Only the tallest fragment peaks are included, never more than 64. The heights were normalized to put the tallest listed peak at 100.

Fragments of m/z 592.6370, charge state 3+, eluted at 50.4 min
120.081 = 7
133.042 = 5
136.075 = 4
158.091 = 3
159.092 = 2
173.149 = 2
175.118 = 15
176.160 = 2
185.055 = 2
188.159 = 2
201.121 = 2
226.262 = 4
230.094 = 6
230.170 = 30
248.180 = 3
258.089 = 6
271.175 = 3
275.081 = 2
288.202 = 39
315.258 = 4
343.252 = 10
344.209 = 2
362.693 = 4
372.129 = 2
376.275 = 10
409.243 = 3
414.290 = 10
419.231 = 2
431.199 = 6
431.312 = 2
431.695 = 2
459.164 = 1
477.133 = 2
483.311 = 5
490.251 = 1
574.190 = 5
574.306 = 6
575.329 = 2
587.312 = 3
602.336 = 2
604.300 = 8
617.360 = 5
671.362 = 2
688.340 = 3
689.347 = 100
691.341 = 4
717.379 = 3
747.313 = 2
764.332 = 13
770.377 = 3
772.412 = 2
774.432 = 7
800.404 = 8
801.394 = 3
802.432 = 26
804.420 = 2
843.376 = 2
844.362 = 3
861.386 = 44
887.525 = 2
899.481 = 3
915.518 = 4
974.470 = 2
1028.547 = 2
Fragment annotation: y1+ = 175.118; y2+ = 288.202; y5+ = 604.300; y6+ = 764.332; y7+ = 861.386; y7++ = 431.199; y8+ = 974.470; b1+ = 343.252; b2+ = 414.290; b4+ = 689.347; b5+ = 802.432; b6+ = 915.518; y1-NH3+ = 158.091; y2-NH3+ = 271.175; y6-NH3+ = 747.313; y7-H2O+ = 843.376; y7-NH3+ = 844.362; a1+ = 315.258; a5+ = 774.432; a6+ = 887.525; internal-PC[Carbamidomethyl]-CO = 230.094; internal-PC[Carbamidomethyl] = 258.089; internal-C[Carbamidomethyl]N = 275.081; internal-PC[Carbamidomethyl]NS = 459.164; internal-PC[Carbamidomethyl]NSD = 574.190; C(cam) immonium = 133.042; cleaved tag = 230.170
Peptide matches:
  [TMT6plex]-LAC[Carbamidomethyl]DLLPC[Carbamidomethyl]NSDLR, 99%
PTMs: a TMT 6/10/11-plex tag on the N-terminus, carbamidomethylation on C3 and carbamidomethylation on C8
Elemental formula: C71[13C]4H127N20[15N]O24S2
Calculated mass: 1774.8909 Da
Mass error: -1.0 ppm
Share of listed intensity explained: 75%
Backbone bonds with an ion: 9 of 12
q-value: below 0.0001
Protein match: Ankyrin repeat domain-containing protein 39 (ANKRD39, Q53RE8)
Measured neutral mass: 1774.889 Da
Order not fixed by the main ion series: C3-D4, N9-D11

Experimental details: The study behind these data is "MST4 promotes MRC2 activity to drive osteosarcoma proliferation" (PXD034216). The biological material was derived from Homo sapiens. Experimental condition: strain: SaOS-2; material: osteosarcoma cells; tmt mix: MST4 overexpression and empty vector control, three replicates each. Proteins were proteolysed with trypsin. Tandem mass spectra were obtained on Orbitrap Fusion by means of HCD fragmentation.